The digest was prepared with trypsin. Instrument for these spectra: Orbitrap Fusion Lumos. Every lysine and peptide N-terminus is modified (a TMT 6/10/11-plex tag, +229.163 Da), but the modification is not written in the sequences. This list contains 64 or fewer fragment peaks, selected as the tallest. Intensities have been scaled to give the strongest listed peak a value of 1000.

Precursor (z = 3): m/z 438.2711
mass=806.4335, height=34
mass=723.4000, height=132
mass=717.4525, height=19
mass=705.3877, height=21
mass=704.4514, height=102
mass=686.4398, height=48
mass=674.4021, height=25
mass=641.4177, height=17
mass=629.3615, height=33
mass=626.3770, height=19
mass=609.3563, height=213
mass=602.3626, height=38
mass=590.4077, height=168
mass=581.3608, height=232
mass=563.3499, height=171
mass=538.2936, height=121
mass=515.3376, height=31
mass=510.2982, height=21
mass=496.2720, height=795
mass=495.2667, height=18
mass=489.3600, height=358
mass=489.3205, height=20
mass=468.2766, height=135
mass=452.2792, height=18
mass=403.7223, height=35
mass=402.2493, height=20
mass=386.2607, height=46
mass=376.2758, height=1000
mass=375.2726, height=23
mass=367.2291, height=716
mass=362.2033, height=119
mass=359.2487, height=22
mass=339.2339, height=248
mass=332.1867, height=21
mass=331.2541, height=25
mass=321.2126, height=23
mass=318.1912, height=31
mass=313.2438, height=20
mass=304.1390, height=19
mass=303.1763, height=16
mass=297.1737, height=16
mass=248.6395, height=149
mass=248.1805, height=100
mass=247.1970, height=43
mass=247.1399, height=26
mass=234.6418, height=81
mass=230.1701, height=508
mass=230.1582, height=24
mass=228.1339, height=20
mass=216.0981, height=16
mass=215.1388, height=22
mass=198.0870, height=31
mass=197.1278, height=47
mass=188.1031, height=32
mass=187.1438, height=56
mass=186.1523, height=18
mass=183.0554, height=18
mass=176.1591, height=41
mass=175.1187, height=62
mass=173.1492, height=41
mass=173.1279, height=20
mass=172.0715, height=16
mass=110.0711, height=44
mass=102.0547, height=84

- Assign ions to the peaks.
  102.0547: Imm-E | 110.0711: Imm-H | 187.1438: internal TI-CO | 188.1031: internal NT-CO | 197.1278: internal TI-H2O | 198.0870: internal NT-H2O | 215.1388: internal TI | 216.0981: internal NT | 228.1339: internal IN | 230.1701: cleaved tag | 248.6395: b2^2 | 339.2339: a1 | 359.2487: y1-NH3 | 362.2033: b4^2 | 367.2291: b1 | 376.2758: y1 | 403.7223: b5-H2O^2 | 468.2766: a2 | 489.3600: y2 | 496.2720: b2 | 581.3608: a3 | 590.4077: y3 | 609.3563: b3 | 686.4398: y4-H2O | 704.4514: y4 | 705.3877: b4-H2O | 723.4000: b4 | 806.4335: b5-H2O

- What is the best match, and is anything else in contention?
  {"HEINTIK": "very high, 99%"}

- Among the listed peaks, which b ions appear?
  b1, b2, b3 and b4.